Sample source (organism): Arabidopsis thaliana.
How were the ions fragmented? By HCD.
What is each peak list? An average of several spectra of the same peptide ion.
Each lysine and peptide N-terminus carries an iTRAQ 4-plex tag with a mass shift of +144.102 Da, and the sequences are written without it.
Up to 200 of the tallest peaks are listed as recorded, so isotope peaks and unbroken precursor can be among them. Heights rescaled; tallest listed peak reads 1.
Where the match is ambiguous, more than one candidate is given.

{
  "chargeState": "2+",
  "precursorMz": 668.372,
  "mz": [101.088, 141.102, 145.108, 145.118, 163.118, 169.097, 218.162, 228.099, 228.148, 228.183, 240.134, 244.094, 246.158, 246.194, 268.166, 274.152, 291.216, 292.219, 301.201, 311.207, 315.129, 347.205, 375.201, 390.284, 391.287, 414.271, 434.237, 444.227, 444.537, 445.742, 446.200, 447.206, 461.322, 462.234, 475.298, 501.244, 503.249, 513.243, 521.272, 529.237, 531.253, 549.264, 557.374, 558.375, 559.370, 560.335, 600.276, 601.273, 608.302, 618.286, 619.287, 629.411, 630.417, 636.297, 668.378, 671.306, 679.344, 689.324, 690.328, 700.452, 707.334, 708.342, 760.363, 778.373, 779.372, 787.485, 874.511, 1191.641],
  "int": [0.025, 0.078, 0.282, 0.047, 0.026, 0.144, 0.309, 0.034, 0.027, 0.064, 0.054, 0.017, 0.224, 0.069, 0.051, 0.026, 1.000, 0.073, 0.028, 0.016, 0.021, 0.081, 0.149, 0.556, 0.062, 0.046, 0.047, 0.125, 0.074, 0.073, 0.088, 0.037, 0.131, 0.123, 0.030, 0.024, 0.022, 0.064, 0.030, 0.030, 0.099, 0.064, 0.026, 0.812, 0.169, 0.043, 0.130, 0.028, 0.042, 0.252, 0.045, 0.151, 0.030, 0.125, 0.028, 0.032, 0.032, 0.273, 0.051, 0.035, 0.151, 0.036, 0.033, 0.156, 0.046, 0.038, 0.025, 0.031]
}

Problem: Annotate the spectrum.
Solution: y1 at 291.216, y2 at 390.284, y3 at 461.322, y4 at 558.375, y5 at 629.411, y6 at 700.452, y7 at 787.485, y8 at 874.511, b1 at 246.158, b2 at 375.201, b3 at 462.234, b4 at 549.264, b5 at 636.297, b6 at 707.334, b7 at 778.373, b3-H2O at 444.227, b4-H2O at 531.253, b5-H2O at 618.286, b6-H2O at 689.324, b7-H2O at 760.363, a1 at 218.162, a2 at 347.205, a3 at 434.237, a4 at 521.272, a5 at 608.302, a6 at 679.344, parent^2+ at 668.378, AP-CO internal at 141.102, AP internal at 169.097, AAP internal at 240.134, PAV internal at 268.166, whole tag at 145.108, y1 isotope at 292.219, y2 isotope at 391.287, y4 isotope at 559.370, b5-H2O isotope at 619.287, y5 isotope at 630.417, b6-H2O isotope at 690.328, b6 isotope at 708.342, b7 isotope at 779.372

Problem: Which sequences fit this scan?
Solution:
#1 TESSSAAPAVK (prob. 99%)

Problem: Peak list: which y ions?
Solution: y1, y2, y3, y4, y5, y6, y7 and y8.

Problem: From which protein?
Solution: Photosystem I reaction center subunit II-2, chloroplastic (PSAD2, Q9SA56), residues 47 to 57.